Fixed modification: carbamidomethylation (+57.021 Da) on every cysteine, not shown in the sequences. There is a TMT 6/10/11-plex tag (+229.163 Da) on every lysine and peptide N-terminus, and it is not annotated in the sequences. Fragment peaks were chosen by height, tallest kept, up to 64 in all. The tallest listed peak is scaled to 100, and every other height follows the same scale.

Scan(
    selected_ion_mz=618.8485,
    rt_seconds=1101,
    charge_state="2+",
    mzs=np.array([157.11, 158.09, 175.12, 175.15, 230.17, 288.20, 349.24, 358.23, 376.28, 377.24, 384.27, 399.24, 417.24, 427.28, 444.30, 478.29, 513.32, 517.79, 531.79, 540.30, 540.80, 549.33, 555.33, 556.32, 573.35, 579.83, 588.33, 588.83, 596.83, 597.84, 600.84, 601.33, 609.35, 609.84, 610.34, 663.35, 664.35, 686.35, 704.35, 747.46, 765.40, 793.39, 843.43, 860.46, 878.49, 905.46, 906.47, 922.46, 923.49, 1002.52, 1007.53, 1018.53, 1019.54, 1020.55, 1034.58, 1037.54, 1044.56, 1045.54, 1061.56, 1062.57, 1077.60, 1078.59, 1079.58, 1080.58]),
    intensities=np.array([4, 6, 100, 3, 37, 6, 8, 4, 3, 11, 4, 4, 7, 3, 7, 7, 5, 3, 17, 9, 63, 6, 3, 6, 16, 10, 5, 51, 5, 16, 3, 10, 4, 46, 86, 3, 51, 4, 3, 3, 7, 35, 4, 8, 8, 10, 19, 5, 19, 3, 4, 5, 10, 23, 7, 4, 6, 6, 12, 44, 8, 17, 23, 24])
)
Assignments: 157.11 (y1-H2O); 158.09 (y1-NH3); 175.12 (y1); 230.17 (tag ion); 349.24 (a1); 377.24 (b1); 399.24 (int. ELR); 427.28 (y3-NH3); 444.30 (y3); 478.29 (b2); 531.79 (b7^2+); 549.33 (b3); 555.33 (y4-H2O); 556.32 (y4-NH3); 573.35 (y4); 609.84 (prec-H2O^2+); 610.34 (prec-NH3^2+); 664.35 (b4); 765.40 (a5); 793.39 (b5); 843.43 (y7-NH3); 860.46 (y7); 878.49 (a6); 906.47 (b6); 1034.58 (a7); 1044.56 (b7-H2O); 1045.54 (b7-NH3); 1062.57 (b7)
Candidate: FTADELRR
Confidence: firm
Modified residues: only the fixed ones; Monoisotopic mass: 1235.6825 Da; Precursor error: -0.1 ppm; Explained intensity: 59%; Protein's organism: Arabidopsis thaliana; Precursor neutral mass: 1235.682 Da; Residues whose order the peaks leave open: none

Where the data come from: The sample material stems from Arabidopsis thaliana. Experimental condition: material: seedling. Proteins were proteolysed with trypsin. Data were collected with HCD fragmentation on Q Exactive.